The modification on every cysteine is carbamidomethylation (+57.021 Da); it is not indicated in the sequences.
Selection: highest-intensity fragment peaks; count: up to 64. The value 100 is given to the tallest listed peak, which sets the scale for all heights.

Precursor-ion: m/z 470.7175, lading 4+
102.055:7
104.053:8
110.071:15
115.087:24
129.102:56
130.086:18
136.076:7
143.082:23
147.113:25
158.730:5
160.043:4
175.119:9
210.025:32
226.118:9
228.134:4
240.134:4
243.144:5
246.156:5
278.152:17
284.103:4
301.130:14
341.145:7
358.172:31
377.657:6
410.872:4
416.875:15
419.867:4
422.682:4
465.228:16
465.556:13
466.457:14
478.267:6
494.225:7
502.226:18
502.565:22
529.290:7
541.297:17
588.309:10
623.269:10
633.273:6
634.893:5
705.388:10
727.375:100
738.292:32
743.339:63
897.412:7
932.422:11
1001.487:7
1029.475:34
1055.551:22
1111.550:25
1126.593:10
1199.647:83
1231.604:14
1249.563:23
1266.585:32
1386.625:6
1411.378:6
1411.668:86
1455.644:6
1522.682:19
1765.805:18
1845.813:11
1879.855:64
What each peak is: y1 +K = 147.113 | y2 +M = 278.152 | y4 +SE = 494.225 | y5 +E = 623.269 | y6 +D = 738.292 | y10++ = 633.273 | y12 +EK = 1522.682 | y14 +KD = 1765.805 | b2 +NK = 243.144 | b3 +D = 358.172 | b8 = 1029.475 | b10+++ +ID = 419.867 | b11 +E = 1386.625 | y1-H2O = 129.102 | y1-NH3 = 130.086 | b2-NH3 = 226.118 | b3-NH3 = 341.145 | b12-H2O = 1455.644 | p-NH3++++ = 466.457 | p = 1879.855 | imm E = 102.055 | imm M = 104.053 | imm H = 110.071 | imm Y = 136.076
Proposed sequence: NKDEKYNHIDESEMK
Confidence: 0.99
Modifications: none; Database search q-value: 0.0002; Protein match: Heat shock protein 105 kDa (HSPH1, Q92598); Observed mass: 1878.841 Da; Stretches of unproven order: E4-K5, Y6-H8, S12-E13

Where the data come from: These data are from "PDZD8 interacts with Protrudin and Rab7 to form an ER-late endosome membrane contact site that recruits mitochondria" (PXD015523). Origin (species): Homo sapiens. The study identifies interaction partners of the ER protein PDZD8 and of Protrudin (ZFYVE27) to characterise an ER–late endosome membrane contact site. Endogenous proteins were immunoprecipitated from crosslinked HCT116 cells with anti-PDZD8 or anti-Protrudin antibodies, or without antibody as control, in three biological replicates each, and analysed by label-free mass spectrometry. The digesting enzyme was trypsin. Mass spectrometer used: Q Exactive Plus. Multiply charged fragments may be listed at their singly charged m/z, since the data were charge-deconvoluted.